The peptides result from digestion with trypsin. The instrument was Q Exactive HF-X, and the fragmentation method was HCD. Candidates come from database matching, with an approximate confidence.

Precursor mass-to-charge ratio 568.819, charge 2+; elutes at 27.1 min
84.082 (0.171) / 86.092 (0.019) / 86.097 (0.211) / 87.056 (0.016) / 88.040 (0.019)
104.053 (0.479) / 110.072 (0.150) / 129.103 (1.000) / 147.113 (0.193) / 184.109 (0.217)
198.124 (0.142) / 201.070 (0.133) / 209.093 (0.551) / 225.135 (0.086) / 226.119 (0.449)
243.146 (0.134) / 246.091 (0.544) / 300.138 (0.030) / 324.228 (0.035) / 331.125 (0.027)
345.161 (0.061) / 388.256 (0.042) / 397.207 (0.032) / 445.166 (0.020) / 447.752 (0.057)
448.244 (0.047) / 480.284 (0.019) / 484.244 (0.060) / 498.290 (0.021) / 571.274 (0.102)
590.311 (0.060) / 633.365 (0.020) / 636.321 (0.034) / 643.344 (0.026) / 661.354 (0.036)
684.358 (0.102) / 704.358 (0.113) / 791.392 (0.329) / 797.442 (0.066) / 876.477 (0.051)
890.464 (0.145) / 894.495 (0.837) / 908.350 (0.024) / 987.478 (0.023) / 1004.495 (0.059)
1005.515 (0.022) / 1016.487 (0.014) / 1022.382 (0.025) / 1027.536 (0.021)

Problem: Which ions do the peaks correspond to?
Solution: y1 (147.113), y3 (397.207), y4 (484.244), y5 (571.274), y6 (684.358), y7 (797.442), y8 (894.495), y8²⁺ (447.752), b2 (243.146), y1-H2O (129.103), y8-H2O (876.477), b2-H2O (225.135), b2-NH3 (226.119), a1 (87.056), int(PLL) (324.228), int(PLLSS) (498.290), int(PLLSSY) (661.354), Imm-K-NH3 (84.082), Imm-L/I (86.097)

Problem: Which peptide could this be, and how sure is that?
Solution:
* NKPLLSSYSK [99%]
Further peaks fit a co-eluting peptide: MNVSNSDQIK, charge 2, m/z 568.27; its peaks: b2 (246.091), b3 (345.161), y3 (388.256), y6 (704.358), y7 (791.392), y8 (890.464)